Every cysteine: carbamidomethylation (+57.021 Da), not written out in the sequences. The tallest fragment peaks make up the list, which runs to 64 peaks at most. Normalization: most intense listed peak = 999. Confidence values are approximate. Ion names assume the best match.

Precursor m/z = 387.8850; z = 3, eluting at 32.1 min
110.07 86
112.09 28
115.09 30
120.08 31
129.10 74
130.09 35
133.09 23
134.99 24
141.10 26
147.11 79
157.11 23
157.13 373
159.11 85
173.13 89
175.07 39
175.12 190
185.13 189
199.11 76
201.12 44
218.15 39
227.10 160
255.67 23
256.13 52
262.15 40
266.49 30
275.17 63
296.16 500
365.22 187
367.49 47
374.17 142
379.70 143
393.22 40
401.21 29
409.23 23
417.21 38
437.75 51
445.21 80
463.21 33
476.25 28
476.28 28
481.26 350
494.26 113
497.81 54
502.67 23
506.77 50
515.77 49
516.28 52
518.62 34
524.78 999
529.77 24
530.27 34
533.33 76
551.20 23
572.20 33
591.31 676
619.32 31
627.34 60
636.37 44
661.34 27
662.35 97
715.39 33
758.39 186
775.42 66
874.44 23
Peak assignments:
immonium R-NH3	112.09
immonium F	120.08
y(1)-H2O	157.11
a(2)	173.13
y(1)	175.12
b(2)	201.12
y(4)²⁺	275.17
y(6)-NH3²⁺	379.70
y(3)	393.22
y(7)²⁺	437.75
y(8)²⁺	481.26
b(9)²⁺	494.26
y(9)-H2O²⁺	515.77
y(9)-H2O²⁺ isotope	516.28
y(9)²⁺	524.78
y(5)-NH3	661.34
y(6)-NH3	758.39
y(6)	775.42
Best match: ISSVPERAFR (very strong, 99%)
Mods: none | Formula: C51H84N16O15 | Theoretical neutral mass: 1160.6302 Da | Share of listed intensity explained: 39% | Bonds covered: 7 of 9 | From protein: Reticulon-4 receptor (RTN4R, Q9BZR6) | Species: Homo sapiens | Precursor neutral mass: 1160.633 Da

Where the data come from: Origin (species): Homo sapiens. Protein cleavage by trypsin. Ions fragmented via HCD.